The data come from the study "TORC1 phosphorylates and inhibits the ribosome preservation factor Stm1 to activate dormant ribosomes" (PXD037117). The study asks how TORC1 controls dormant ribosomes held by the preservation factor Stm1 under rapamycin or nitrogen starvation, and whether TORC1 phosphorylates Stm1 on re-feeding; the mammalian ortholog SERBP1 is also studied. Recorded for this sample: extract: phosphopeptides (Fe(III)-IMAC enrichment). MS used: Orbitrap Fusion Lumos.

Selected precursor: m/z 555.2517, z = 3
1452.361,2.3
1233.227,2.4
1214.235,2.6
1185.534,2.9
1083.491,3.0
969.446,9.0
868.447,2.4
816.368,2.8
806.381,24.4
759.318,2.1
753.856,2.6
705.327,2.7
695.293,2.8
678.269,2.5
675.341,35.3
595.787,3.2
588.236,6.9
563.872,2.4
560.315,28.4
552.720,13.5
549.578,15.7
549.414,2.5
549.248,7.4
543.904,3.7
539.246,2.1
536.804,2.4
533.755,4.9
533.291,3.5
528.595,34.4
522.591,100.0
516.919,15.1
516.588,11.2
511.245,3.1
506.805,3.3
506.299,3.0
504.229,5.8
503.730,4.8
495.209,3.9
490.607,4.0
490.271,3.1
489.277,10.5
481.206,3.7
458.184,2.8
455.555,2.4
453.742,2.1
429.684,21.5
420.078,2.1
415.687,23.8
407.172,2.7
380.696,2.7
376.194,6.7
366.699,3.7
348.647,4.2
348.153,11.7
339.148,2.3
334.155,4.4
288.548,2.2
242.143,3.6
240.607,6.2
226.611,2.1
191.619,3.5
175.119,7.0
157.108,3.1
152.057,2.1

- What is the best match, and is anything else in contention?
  {"RRS(+79.97)TNYMDALNSR": 0.95, "RRST(+79.97)NYMDALNSR": 0.05}
The doubt is over which residue is modified.

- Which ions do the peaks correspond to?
  b2++ at 157.108; y1 at 175.119; b3-H3PO4++ at 191.619; b3++ at 240.607; b4-H3PO4++ at 242.143; b5-H2O++ at 339.148; b5++ at 348.153; y3 at 376.194; b6-H3PO4++ at 380.696; b6++ at 429.684; y4 at 489.277; b7++ at 495.209; b8-H3PO4++ at 503.730; b8-H3PO4++ 13C at 504.229; p-H3PO4+++ at 522.591; b9-H3PO4++ at 539.246; p-H2O+++ at 549.248; p-NH3+++ at 549.578; b8++ at 552.720; y5 at 560.315; b9++ at 588.236; b10-H3PO4++ at 595.787; y6 at 675.341; b5-NH3 at 678.269; b5 at 695.293; y12-H3PO4++ at 705.327; y7 at 806.381; y8 at 969.446; y9 at 1083.491

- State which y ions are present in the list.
  y1, y3, y4, y5, y6, y7, y8 and y9.

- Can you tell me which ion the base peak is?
  The peak at m/z 522.591 is p-H3PO4+++: the whole peptide after loss of phosphoric acid.